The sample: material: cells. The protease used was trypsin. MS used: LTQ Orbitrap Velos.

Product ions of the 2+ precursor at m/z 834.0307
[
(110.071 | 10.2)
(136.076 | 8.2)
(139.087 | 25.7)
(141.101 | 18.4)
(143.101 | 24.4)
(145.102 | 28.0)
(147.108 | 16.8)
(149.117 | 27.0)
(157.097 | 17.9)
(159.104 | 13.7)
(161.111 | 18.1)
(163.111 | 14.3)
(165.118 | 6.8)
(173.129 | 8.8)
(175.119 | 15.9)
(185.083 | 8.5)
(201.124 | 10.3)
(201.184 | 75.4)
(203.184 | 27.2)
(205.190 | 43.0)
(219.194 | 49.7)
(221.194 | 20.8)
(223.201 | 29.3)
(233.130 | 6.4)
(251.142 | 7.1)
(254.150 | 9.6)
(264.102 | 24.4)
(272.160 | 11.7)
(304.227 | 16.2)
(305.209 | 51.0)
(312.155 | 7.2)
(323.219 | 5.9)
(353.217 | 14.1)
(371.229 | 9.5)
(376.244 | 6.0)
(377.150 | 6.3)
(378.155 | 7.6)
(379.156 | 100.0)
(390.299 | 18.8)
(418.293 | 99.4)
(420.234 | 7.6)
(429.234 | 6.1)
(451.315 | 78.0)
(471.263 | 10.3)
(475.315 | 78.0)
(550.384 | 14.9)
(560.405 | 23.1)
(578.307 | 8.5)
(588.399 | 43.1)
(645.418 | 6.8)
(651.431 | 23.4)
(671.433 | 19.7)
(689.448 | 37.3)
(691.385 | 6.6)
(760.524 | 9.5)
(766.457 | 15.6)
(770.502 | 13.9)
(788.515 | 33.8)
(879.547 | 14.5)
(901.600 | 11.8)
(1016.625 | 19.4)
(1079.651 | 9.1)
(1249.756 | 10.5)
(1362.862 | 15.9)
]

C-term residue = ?
That is lysine (K).

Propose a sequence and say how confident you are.
(itraq8)-IGITVIDTVK(itraq8)
P(correct): 99%

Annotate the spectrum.
451.315	y_1
550.384	y_2
651.431	y_3
766.457	y_4
879.547	y_5
1079.651	y_7
1249.756	y_9
418.293	b_1
475.315	b_2
588.399	b_3
689.448	b_4
788.515	b_5
901.600	b_6
1016.625	b_7
671.433	b_4-H2O
770.502	b_5-H2O
390.299	a_1
560.405	a_3
760.524	a_5
254.150	GIT-H2O internal
272.160	GIT internal
371.229	GITV internal
429.234	TVID internal
305.209	intact tag